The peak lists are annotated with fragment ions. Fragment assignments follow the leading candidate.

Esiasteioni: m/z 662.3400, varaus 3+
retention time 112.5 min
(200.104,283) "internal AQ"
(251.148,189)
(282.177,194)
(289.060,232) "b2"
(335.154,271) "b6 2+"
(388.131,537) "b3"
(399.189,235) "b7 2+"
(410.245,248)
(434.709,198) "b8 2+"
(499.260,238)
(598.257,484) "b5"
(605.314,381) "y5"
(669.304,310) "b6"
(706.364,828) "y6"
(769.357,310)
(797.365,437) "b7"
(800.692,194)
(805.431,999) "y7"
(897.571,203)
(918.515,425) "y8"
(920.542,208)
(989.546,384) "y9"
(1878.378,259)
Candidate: C[+47.9847]HVPLAQAQALVTSELEK
Match confidence: 90%
Mods: trioxidation on C1
Chemical formula: C84H141N23O30S
Error: +2.3 ppm
Share of listed intensity explained: 75%
Bond coverage: 11 of 17
Protein match: Protein FAM136A (FAM136A, Q96C01)
Protein positions: 57-74
Precursor neutral mass: 1983.998 Da

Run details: The sample analysed here came from Homo sapiens. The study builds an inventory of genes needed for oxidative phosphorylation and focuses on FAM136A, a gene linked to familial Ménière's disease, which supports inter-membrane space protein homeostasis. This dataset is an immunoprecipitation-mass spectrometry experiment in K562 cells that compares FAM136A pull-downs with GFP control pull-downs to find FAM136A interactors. Enzyme: trypsin. Peptides were fragmented with HCD and the spectra were recorded on Orbitrap Exploris 480.